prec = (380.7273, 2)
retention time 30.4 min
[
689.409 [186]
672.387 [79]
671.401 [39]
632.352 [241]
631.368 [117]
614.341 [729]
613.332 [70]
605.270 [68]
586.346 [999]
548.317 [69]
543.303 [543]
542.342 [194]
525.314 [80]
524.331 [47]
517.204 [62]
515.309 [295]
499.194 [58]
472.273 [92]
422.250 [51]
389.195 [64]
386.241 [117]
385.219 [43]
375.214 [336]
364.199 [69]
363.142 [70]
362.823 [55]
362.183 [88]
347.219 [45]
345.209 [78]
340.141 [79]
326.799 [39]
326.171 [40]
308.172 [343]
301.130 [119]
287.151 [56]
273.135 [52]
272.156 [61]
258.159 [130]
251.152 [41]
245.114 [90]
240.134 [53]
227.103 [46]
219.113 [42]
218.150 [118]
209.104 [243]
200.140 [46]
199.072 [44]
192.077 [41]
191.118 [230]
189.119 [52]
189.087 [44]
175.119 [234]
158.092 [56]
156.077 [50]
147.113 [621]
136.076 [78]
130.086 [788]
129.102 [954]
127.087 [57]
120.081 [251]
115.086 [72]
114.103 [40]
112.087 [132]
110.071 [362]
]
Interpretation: AFRPAAK
How sure: 99%
Modified residues: none
Theoretical neutral mass: 759.4392 Da
Precursor mass error: +1.2 ppm
Matched intensity: 65%
Bond coverage: 5 of 6
From protein: GNAT family N-acetyltransferase (GQ588_06570, A0A857DG95)
Protein positions: 42-48
Protein's organism: Dehalobacter restrictus
Measured neutral mass: 759.440 Da
Order taken from the database: P4-A5
Identified fragments: a6 (586.346), y1-H2O (129.102), y1-NH3 (130.086), b6 (614.341), y1 (147.113), b5 (543.303), b3 (375.214), a5 (515.309), imm F (120.081), a2 (191.118), y5 (542.342), y6 (689.409), imm R-NH3 (112.087), y2 (218.150), y4 (386.241), y5-NH3 (525.314), y6-NH3 (672.387), y6^2+ (345.209), b5^2+ (272.156), internal-PAA (240.134), y2-H2O (200.140), a3 (347.219), b2 (219.113)

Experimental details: The sample analysed here came from Dehalobacter restrictus. The enzyme used for digestion was trypsin. The spectra come from Orbitrap Exploris 480, and fragmentation was by HCD.